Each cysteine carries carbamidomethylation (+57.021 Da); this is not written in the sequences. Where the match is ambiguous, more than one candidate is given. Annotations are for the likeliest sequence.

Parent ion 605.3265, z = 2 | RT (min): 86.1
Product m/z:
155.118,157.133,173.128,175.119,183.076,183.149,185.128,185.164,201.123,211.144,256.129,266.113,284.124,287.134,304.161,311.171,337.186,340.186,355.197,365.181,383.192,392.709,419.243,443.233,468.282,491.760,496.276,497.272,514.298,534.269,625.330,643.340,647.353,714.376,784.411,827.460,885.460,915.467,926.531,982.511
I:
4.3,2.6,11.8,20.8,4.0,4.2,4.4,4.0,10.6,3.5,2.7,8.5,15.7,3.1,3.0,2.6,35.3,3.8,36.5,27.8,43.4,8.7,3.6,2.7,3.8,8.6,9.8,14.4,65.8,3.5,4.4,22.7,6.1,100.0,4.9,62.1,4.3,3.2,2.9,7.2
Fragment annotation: 157.133 is internal IA-CO, 173.128 is internal TV-CO, 175.119 is y1, 183.076 is b2, 183.149 is internal PL-CO, 185.128 is internal IA, 201.123 is internal TV, 211.144 is internal PL, 256.129 is a3, 266.113 is b3-H2O, 284.124 is b3, 287.134 is y2-NH3, 304.161 is y2, 340.186 is internal EPL, 355.197 is a4, 365.181 is b4-H2O, 383.192 is b4, 468.282 is a5, 496.276 is b5, 497.272 is y4-NH3, 514.298 is y4, 625.330 is y5-H2O, 643.340 is y5, 714.376 is y6, 827.460 is y7, 926.531 is y8
Call: (-17.03)-QATVIAEPLER, 99%
Monoisotopic mass: 1208.6401 Da
Share of listed intensity explained: 83%
Backbone bonds with an ion: 8 of 10
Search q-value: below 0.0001
Organism: Ruegeria pomeroyi
Measured neutral mass: 1208.638 Da
Probable second peptide in the scan: DLPTHLDLMR (2+, m/z 605.81): 419.243 is y3, 534.269 is y4, 647.353 is y5, 784.411 is y6, 885.460 is y7, 982.511 is y8

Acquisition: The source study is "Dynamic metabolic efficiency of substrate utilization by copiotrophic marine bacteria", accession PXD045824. The study covers Alteromonas macleodii and Ruegeria pomeroyi DSS-3. The sample: strain: DSS-3; material: cells; medium: acetate. The proteins had been digested by trypsin. Spectra were acquired on Orbitrap Fusion.